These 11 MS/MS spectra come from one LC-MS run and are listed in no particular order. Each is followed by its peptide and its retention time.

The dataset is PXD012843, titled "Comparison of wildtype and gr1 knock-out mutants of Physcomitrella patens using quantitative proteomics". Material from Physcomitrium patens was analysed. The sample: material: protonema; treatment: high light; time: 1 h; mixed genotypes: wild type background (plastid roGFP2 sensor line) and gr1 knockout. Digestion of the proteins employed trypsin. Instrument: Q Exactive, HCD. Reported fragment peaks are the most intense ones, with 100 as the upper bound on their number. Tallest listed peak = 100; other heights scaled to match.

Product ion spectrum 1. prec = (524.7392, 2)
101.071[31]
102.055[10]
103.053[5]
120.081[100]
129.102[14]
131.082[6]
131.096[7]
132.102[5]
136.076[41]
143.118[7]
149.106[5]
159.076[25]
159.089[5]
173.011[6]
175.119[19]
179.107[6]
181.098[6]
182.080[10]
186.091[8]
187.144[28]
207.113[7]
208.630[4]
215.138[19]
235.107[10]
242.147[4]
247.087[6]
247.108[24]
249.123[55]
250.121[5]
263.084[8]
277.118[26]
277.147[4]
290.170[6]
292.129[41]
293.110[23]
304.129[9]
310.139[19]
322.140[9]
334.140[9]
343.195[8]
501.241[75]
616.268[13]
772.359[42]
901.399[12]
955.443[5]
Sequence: FEGVDPNDR
Assignment confidence: 0.99
Peaks accounted for: 102.055 -> Imm-E; 120.081 -> Imm-F; 175.119 -> y1; 249.123 -> a2; 277.118 -> b2; 334.140 -> b3; 501.241 -> y4; 616.268 -> y5; 772.359 -> y7; 901.399 -> y8
tR = 67.7 min

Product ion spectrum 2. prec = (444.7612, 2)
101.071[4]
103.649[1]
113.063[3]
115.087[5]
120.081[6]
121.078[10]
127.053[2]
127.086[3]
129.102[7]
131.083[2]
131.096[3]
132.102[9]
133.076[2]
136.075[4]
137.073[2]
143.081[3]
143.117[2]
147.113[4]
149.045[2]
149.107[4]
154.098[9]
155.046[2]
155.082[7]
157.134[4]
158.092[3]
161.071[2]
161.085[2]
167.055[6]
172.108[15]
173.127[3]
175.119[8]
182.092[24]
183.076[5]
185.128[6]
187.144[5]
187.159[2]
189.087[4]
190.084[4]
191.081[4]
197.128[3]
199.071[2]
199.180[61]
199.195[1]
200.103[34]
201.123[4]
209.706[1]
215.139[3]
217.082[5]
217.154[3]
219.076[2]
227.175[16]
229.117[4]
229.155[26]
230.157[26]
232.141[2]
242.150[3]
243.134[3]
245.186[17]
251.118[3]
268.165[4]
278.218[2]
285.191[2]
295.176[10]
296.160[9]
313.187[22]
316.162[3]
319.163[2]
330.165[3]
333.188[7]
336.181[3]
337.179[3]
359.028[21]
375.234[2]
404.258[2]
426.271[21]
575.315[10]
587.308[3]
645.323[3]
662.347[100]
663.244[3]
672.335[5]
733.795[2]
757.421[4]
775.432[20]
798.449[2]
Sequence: ILSEITGR
Assignment confidence: 0.98
Peaks accounted for: 158.092 -> y1-NH3; 175.119 -> y1; 199.180 -> a2; 227.175 -> b2; 232.141 -> y2; 316.162 -> y3-NH3; 330.165 -> internal LSE; 333.188 -> y3; 575.315 -> y5; 645.323 -> y6-NH3; 662.347 -> y6; 757.421 -> y7-H2O; 775.432 -> y7
tR = 86.0 min

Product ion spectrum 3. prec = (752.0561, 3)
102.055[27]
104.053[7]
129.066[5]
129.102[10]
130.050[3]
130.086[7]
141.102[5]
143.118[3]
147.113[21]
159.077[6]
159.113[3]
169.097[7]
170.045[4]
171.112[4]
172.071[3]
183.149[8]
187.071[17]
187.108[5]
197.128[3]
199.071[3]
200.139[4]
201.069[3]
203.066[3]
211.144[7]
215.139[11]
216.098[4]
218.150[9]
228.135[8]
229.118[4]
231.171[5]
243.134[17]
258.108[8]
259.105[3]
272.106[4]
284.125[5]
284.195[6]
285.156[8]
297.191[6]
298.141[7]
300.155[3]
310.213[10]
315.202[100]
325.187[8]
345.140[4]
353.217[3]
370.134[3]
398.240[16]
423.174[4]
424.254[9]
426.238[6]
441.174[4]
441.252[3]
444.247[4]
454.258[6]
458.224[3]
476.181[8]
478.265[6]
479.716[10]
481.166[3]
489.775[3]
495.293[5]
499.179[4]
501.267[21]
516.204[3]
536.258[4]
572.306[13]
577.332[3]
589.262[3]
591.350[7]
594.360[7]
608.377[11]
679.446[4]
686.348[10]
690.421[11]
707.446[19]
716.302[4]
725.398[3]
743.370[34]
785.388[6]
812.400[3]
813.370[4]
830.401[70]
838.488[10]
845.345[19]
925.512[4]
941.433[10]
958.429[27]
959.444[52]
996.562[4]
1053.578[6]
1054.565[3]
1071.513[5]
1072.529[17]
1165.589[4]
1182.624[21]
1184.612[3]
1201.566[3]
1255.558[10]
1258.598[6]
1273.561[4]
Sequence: LGINPIVMSAGELESGNAGEPAK
Assignment confidence: 0.99
Peaks accounted for: 102.055 -> Imm-E; 104.053 -> Imm-M; 129.066 -> internal AG; 129.102 -> y1-H2O; 130.086 -> y1-NH3; 141.102 -> internal PA-CO; 143.118 -> a2; 147.113 -> y1; 159.077 -> internal SA; 169.097 -> internal PA; 171.112 -> b2; 172.071 -> internal GN; 183.149 -> internal PI-CO; 187.071 -> internal GE; 200.139 -> y2-H2O; 211.144 -> internal PI; 215.139 -> internal EL-CO; 216.098 -> internal SAG; 218.150 -> y2; 228.135 -> internal IN; 243.134 -> internal EL; 258.108 -> internal AGE; 259.105 -> internal SGN; 284.125 -> internal GEP; 284.195 -> b3; 285.156 -> internal GIN; 297.191 -> y3-H2O; 298.141 -> internal EPA; 300.155 -> internal GEL; 310.213 -> internal PIV; 315.202 -> y3; 325.187 -> internal INP; 345.140 -> internal SAGE; 398.240 -> b4; 424.254 -> internal NPIV; 426.238 -> y4-H2O; 441.252 -> internal PIVM; 444.247 -> y4; 478.265 -> b5-NH3; 495.293 -> b5; 501.267 -> y5; 572.306 -> y6; 591.350 -> b6-NH3; 608.377 -> b6; 679.446 -> a7; 686.348 -> y7; 690.421 -> b7-NH3; 707.446 -> b7; 743.370 -> y8; 813.370 -> y9-NH3; 830.401 -> y9; 838.488 -> b8; 925.512 -> b9; 941.433 -> y10-H2O; 959.444 -> y10; 996.562 -> b10; 1053.578 -> b11; 1072.529 -> y11; 1165.589 -> b12-NH3; 1182.624 -> b12; 1201.566 -> y12; 1258.598 -> y13
tR = 156.8 min

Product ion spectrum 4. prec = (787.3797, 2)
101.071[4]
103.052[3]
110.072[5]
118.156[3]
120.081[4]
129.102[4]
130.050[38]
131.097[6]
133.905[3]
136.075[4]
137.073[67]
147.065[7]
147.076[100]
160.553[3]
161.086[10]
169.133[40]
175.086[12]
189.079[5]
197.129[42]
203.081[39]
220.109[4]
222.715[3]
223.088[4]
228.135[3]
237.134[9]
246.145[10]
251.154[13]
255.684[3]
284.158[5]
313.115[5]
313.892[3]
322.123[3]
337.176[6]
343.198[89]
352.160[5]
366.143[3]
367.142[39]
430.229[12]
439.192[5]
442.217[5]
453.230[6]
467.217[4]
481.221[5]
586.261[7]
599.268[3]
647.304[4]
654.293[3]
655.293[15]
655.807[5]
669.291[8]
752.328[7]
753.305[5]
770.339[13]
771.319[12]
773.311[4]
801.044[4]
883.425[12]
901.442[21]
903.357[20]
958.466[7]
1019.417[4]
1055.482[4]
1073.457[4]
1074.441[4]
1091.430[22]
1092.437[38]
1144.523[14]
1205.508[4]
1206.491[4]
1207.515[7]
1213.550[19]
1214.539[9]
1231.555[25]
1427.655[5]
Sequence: VHDSFTTIGDASPVQ
Assignment confidence: 0.99
Peaks accounted for: 101.071 -> Imm-Q; 110.072 -> Imm-H; 120.081 -> Imm-F; 130.050 -> y1-NH3; 147.076 -> y1; 169.133 -> internal PV-CO; 197.129 -> internal PV; 228.135 -> y2-H2O; 237.134 -> b2; 246.145 -> y2; 284.158 -> internal SPV; 343.198 -> y3; 352.160 -> b3; 430.229 -> y4; 439.192 -> b4; 442.217 -> b8-H2O++; 586.261 -> b5; 599.268 -> y6-NH3; 655.807 -> b13-H2O++; 669.291 -> b6-H2O; 770.339 -> b7-H2O; 883.425 -> b8-H2O; 901.442 -> b8; 958.466 -> b9; 1055.482 -> b10-H2O; 1144.523 -> b11; 1213.550 -> b12-H2O; 1231.555 -> b12
tR = 122.4 min

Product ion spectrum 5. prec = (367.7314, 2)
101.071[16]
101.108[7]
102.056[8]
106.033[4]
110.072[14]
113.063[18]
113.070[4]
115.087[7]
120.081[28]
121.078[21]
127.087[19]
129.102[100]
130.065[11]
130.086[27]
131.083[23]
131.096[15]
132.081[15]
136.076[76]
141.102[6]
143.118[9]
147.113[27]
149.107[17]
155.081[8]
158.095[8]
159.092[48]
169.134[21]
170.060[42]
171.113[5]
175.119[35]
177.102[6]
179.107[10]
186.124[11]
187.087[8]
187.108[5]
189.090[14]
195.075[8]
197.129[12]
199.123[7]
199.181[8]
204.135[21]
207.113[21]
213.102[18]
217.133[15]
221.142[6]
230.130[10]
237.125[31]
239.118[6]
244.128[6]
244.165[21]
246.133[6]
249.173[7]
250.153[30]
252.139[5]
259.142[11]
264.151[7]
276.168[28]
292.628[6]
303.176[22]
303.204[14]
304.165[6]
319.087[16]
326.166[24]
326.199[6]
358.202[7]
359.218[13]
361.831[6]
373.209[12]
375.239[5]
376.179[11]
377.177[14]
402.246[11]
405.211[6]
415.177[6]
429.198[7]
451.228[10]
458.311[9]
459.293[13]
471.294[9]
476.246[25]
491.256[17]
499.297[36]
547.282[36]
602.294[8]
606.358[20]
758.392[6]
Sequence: KFGVVGK
Assignment confidence: 0.95
Peaks accounted for: 101.108 -> a1; 120.081 -> Imm-F; 129.102 -> y1-H2O; 130.086 -> y1-NH3; 147.113 -> y1; 186.124 -> y2-H2O; 187.108 -> y2-NH3; 204.135 -> y2; 259.142 -> b2-NH3; 276.168 -> b2; 303.204 -> y3; 359.218 -> prec-NH3++; 459.293 -> y5; 606.358 -> y6
tR = 37.0 min

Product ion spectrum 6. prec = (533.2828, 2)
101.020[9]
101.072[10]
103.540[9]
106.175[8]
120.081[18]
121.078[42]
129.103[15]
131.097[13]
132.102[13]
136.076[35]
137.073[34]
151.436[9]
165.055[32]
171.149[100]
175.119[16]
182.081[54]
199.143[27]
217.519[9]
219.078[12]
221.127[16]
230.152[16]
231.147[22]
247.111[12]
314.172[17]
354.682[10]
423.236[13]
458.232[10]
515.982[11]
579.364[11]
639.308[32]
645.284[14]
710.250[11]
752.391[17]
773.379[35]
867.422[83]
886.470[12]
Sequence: VVDITDTFR
Assignment confidence: 0.99
Peaks accounted for: 120.081 -> Imm-F; 171.149 -> a2; 175.119 -> y1; 199.143 -> b2; 314.172 -> b3; 423.236 -> y3; 639.308 -> y5; 752.391 -> y6; 867.422 -> y7
tR = 124.0 min

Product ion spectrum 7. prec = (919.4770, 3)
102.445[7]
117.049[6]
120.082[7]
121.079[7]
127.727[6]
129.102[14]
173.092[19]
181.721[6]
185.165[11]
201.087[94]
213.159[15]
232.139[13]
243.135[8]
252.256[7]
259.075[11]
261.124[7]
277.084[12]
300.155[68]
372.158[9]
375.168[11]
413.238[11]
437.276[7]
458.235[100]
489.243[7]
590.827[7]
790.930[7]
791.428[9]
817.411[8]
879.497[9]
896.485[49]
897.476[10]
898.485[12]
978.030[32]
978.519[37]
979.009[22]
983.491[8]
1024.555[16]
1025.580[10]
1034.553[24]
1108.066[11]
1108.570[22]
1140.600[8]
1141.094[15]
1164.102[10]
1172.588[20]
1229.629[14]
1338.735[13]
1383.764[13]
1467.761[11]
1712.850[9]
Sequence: AEVLEM[Oxidation]LNPYLESGAVKPIIDPEGR
Assignment confidence: 0.99
Peaks accounted for: 173.092 -> a2; 185.165 -> internal VL-CO; 201.087 -> b2; 213.159 -> internal VL; 232.139 -> y2; 243.135 -> internal LE; 259.075 -> internal EM[Oxidation]-H2O; 261.124 -> internal M[Oxidation]L; 277.084 -> internal EM[Oxidation]; 300.155 -> b3; 375.168 -> internal M[Oxidation]LN; 413.238 -> b4; 458.235 -> y4; 790.930 -> y15++; 791.428 -> y15++ M+1; 896.485 -> y8; 1034.553 -> y19++; 1108.066 -> y20++; 1108.570 -> y20++ M+1; 1140.600 -> y21-CH4SO++; 1141.094 -> b21-H2O++; 1172.588 -> y21++; 1338.735 -> y13; 1467.761 -> y14
tR = 166.7 min

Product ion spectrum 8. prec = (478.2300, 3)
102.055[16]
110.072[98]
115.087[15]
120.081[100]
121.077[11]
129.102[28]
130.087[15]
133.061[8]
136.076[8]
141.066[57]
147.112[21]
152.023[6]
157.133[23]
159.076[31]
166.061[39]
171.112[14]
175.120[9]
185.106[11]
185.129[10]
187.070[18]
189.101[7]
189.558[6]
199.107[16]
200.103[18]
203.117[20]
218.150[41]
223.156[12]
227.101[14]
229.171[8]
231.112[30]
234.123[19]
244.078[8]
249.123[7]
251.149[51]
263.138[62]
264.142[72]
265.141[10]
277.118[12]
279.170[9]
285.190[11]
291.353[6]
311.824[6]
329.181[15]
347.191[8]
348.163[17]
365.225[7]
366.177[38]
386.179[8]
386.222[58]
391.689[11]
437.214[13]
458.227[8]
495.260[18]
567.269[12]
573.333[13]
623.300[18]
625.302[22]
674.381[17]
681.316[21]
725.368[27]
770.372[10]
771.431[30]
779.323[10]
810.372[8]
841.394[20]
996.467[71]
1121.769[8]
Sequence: ADIHPEFFEEAK
Assignment confidence: 0.99
Peaks accounted for: 102.055 -> Imm-E; 110.072 -> Imm-H; 120.081 -> Imm-F; 129.102 -> y1-H2O; 130.087 -> y1-NH3; 147.112 -> y1; 159.076 -> a2; 187.070 -> b2; 218.150 -> y2; 329.181 -> y3-H2O; 347.191 -> y3; 366.177 -> internal DIH; 437.214 -> b4; 458.227 -> y4-H2O; 567.269 -> y9++; 623.300 -> y5; 681.316 -> y11++; 770.372 -> y6; 779.323 -> internal PEFFEE; 810.372 -> b7; 996.467 -> y8
tR = 110.7 min

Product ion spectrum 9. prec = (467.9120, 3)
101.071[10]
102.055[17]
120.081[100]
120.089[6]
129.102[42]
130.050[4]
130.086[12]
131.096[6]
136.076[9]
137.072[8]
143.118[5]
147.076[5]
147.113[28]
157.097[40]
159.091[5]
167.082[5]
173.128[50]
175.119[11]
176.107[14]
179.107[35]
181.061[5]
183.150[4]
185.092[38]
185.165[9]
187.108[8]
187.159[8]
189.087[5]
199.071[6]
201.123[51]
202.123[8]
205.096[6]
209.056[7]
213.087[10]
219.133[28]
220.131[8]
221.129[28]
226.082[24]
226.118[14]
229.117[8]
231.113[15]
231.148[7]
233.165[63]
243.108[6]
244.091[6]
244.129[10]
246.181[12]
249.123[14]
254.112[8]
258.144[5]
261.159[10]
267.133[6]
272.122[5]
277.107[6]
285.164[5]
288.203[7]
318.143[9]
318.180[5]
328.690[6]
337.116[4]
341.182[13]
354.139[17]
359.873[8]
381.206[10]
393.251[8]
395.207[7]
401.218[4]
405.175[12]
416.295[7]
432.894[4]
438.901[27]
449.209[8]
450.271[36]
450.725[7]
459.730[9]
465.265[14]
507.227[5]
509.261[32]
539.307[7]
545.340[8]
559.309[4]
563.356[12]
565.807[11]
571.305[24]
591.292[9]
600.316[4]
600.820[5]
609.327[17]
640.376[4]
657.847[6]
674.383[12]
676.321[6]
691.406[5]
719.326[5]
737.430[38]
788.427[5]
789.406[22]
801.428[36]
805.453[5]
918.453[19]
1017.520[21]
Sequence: SPSIVEDEEKLR
Assignment confidence: 0.99
Peaks accounted for: 102.055 -> Imm-E; 157.097 -> a2; 167.082 -> b2-H2O; 175.119 -> y1; 185.092 -> b2; 244.129 -> a3; 254.112 -> b3-H2O; 272.122 -> b3; 288.203 -> y2; 328.690 -> y5-H2O++; 395.207 -> y6++; 416.295 -> y3; 438.901 -> y11+++; 450.725 -> y7-H2O++; 459.730 -> y7++; 509.261 -> y8++; 545.340 -> y4; 565.807 -> y9++; 600.316 -> y10-H2O++; 600.820 -> y10-H2O++ M+1; 609.327 -> y10++; 657.847 -> y11++; 674.383 -> y5; 789.406 -> y6; 918.453 -> y7; 1017.520 -> y8
tR = 83.2 min

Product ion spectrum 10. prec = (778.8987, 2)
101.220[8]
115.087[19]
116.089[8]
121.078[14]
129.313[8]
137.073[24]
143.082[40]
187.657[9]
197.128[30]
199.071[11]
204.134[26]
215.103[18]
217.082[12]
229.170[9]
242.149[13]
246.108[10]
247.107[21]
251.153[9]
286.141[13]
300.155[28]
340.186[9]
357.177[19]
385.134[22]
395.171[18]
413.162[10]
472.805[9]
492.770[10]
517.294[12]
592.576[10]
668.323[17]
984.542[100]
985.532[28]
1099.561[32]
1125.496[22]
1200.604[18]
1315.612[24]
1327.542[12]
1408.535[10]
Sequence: AAVDTDPEIQAEIGK
Assignment confidence: 0.99
Peaks accounted for: 115.087 -> a2; 143.082 -> b2; 199.071 -> internal DT-H2O; 204.134 -> y2; 215.103 -> internal VD; 217.082 -> internal DT; 242.149 -> b3; 286.141 -> internal AVD; 300.155 -> internal EIG; 340.186 -> internal PEI; 357.177 -> b4; 492.770 -> y9++; 517.294 -> y5; 668.323 -> internal PEIQAE; 984.542 -> y9; 1099.561 -> y10; 1200.604 -> y11; 1315.612 -> y12
tR = 113.6 min

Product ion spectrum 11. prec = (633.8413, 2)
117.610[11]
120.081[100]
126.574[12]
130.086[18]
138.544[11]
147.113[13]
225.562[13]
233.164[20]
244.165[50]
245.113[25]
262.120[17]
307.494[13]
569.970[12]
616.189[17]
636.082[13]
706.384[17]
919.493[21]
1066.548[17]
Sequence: LSFNVEFSVPK
Assignment confidence: 0.99
Peaks accounted for: 120.081 -> Imm-F; 130.086 -> y1-NH3; 147.113 -> y1; 244.165 -> y2; 262.120 -> internal FN; 706.384 -> y6; 919.493 -> y8; 1066.548 -> y9
tR = 152.3 min